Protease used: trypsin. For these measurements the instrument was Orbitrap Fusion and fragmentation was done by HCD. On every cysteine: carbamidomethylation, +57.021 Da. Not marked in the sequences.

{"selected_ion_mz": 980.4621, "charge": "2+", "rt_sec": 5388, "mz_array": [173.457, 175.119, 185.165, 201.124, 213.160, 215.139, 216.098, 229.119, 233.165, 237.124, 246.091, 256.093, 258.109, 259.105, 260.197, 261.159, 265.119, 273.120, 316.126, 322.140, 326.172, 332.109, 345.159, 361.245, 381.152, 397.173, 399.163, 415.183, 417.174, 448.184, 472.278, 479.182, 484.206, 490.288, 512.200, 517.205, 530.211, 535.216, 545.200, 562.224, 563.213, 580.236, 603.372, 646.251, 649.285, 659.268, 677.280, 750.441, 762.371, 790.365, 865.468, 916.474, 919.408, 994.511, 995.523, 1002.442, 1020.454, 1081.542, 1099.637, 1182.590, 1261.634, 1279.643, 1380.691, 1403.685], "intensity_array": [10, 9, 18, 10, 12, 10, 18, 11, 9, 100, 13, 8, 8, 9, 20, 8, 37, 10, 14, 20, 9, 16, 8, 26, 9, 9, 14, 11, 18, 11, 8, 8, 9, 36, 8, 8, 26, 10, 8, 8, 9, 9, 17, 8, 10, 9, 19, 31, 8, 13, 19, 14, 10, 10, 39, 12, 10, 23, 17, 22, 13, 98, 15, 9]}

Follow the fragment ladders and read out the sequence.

The precursor ion at m/z 980.4621 carries charge 2+, so its neutral mass is 1958.910 Da.

y series, reading in from the C-terminus, initial value water plus a proton (19.018):
y2 260.197: +241.179 = a gap, perhaps K + L/I
y3 361.245: +101.048 = T
y4 490.288: +129.043 = E
y5 603.372: +113.084 = L/I
y6 750.441: +147.069 = F
y7 865.468: +115.027 = D
y8 994.511: +129.043 = E
y9 1081.542: +87.031 = S
y10 1182.590: +101.048 = T
y11 1279.643: +97.053 = P
y12 1380.691: +101.048 = T
From the final y ion to the whole peptide (MH+): 579.23 = a gap, not read here

b series | from N-terminus | start H+ (1.007):
b2 265.119: +264.112 = a gap, perhaps T + Y
b3 322.140: +57.021 = G
b(n) 580.236: +258.096 = perhaps E + E

From these steps alone: [264.112]G[258.096]TPTSEDFLET[241.179]. Each L may be isoleucine.

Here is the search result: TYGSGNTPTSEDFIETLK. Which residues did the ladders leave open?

264.112 = TY (calculated 264.111)
258.096 = SGN (calculated 258.096)
241.179 = LK (calculated 241.179)
Total: 1958.911 Da calculated, 1958.910 Da from the precursor.

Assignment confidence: confident
Matched peaks:
m/z 215.14: internal-TL
m/z 216.10: internal-NT
m/z 233.17: internal-FI-CO
m/z 237.12: a2
m/z 259.11: internal-SGN
m/z 260.20: y2
m/z 261.16: internal-FI
m/z 265.12: b2
m/z 273.12: internal-GNT
m/z 316.13: internal-GSGN
m/z 322.14: b3
m/z 332.11: internal-SED
m/z 361.25: y3
m/z 415.18: internal-PTSE
m/z 448.18: b5-H2O
m/z 472.28: y4-H2O
m/z 490.29: y4
m/z 530.21: internal-PTSED
m/z 562.22: b6-H2O
m/z 563.21: b6-NH3
m/z 580.24: b6
m/z 603.37: y5
m/z 677.28: internal-PTSEDF
m/z 750.44: y6
m/z 865.47: y7
m/z 994.51: y8
m/z 1081.54: y9
m/z 1182.59: y10
m/z 1261.63: y11-H2O
m/z 1279.64: y11
m/z 1380.69: y12